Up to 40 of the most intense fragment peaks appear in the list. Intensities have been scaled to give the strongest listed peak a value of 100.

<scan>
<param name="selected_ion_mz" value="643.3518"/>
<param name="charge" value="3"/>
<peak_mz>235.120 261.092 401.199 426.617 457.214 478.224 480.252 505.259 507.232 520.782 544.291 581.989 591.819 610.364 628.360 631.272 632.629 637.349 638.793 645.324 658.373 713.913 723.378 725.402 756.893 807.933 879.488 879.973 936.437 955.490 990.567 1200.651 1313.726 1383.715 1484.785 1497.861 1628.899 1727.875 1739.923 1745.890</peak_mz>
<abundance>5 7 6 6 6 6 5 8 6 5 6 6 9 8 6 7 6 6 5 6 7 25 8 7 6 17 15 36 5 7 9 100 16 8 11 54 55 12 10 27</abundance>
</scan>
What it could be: {"GLEMALLPHLQDHNLVK": "99%"}
Monoisotopic mass: 1927.0350 Da; Mass error: -0.7 ppm; Intensity explained: 57%; Bond coverage: 8 of 16; Residues whose order the peaks leave open: G1-L2, P8-Q11, H13-K17
Fragment matches: 235.12 internal PH | 261.09 internal EM | 591.82 y10-H2O^2+ | 610.36 y5 | 637.35 p-H2O^3+ | 713.91 y12^2+ | 725.40 y6 | 879.49 y15^2+ | 1200.65 y10 | 1313.73 y11 | 1497.86 y13 | 1628.90 y14 | 1739.92 y15-H2O

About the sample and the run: Organism: Mus musculus. The sample: material: sperm from caudal epididymis; time: 8 weeks old; multiplexed genotypes: Tmem232 knockout and wild type. Enzyme used for proteolysis: trypsin. The mass spectrometer was timsTOF Pro. Peaks come from MaxQuant's processed lists, in which most multiply charged fragments are given as 1+.